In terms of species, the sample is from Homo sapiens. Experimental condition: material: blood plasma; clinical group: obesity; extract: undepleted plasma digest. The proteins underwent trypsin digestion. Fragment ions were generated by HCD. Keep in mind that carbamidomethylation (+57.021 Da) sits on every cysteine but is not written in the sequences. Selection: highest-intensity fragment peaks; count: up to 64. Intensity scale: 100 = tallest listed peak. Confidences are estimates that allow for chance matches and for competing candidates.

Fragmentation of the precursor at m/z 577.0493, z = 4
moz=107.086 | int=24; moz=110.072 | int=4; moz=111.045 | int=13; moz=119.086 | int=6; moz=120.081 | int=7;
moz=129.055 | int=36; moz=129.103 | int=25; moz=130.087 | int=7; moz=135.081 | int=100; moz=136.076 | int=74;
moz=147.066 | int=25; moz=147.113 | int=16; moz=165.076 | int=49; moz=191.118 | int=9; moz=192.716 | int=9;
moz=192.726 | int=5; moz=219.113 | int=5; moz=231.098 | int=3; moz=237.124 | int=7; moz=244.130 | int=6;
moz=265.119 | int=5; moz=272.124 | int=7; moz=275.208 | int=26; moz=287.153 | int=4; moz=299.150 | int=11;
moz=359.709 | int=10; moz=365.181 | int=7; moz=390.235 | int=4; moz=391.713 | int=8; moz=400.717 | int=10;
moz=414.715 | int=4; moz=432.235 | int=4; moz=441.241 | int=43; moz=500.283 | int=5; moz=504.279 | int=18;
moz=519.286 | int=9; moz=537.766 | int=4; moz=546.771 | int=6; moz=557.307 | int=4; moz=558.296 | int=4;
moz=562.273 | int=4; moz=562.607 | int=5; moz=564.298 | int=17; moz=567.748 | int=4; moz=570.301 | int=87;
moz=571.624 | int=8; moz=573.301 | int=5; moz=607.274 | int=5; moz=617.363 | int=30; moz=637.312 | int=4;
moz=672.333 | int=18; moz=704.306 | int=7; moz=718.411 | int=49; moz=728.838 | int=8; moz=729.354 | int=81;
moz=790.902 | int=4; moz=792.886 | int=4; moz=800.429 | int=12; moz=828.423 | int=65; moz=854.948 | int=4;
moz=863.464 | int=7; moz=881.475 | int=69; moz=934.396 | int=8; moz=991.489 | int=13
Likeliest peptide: NYYRLRTEGDGVYTLNDKK
Estimated probability: 99%
Not ruled out: -
Modified residues: none
Chemical formula: C101H157N29O33
Theoretical neutral mass: 2304.1499 Da
Mass error: +7.9 ppm
Matched intensity: 45%
Bonds covered: 9 of 18
Neutral mass: 2304.168 Da
Fragment annotation:
mz,ion
147.11,y(1)
275.21,y(2)
390.24,y(3)
504.28,y(4)
617.36,y(5)
718.41,y(6)
359.71,y(6)²⁺
881.48,y(7)
441.24,y(7)²⁺
519.29,y(9)²⁺
854.95,y(15)²⁺
570.30,y(15)³⁺
129.10,y(1)-H2O
130.09,y(1)-NH3
244.13,y(4)-NH3²⁺
863.46,y(7)-H2O
432.24,y(7)-H2O²⁺
231.10,int(TE)
237.12,int(YT-CO)
265.12,int(YT)
272.12,int(DGV)
500.28,int(LRTE)
136.08,immonium Y